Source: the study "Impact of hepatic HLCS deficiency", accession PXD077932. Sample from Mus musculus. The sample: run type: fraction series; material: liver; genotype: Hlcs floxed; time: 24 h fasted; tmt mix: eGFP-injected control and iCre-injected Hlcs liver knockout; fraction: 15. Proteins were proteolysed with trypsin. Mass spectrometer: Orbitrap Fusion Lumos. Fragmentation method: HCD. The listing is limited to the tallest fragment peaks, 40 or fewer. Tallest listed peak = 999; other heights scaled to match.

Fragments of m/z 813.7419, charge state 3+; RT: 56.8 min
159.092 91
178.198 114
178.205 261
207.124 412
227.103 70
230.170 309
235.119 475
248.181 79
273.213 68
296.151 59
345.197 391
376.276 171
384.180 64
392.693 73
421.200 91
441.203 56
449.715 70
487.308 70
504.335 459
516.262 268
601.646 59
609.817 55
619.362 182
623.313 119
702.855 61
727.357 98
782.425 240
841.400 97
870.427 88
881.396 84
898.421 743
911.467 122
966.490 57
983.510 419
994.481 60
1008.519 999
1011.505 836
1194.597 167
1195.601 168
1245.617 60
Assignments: {"376.276": "y1", "504.335": "y2", "619.362": "y3", "782.425": "y4", "911.467": "y5", "1008.519": "y6", "1194.597": "y7", "345.197": "b1", "516.262": "b3", "727.357": "b5", "841.400": "b7", "898.421": "b8", "1011.505": "b9", "1245.617": "b11", "623.313": "b11++", "487.308": "y2-NH3", "881.396": "b8-NH3", "994.481": "b9-NH3", "870.427": "a8", "983.510": "a9", "207.124": "int(PH-CO)", "227.103": "int(PE)", "235.119": "int(PH)", "421.200": "int(PHW)", "159.092": "W immonium", "230.170": "tag ion", "1195.601": "y7 isotope"}
Possible peptides:
  [TMT6plex]-N[Deamidated]GNPNGGGLPHWPEYDQK[TMT6plex], high
Modifications: a TMT 6/10/11-plex tag on the N-terminus, deamidation on N1 and a TMT 6/10/11-plex tag on K18 | Theoretical neutral mass: 2438.2021 Da | Share of listed intensity explained: 87% | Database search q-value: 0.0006 | Protein's organism: Mus musculus | Order not fixed by the main ion series: G2-N3, P4-N5, P10-H11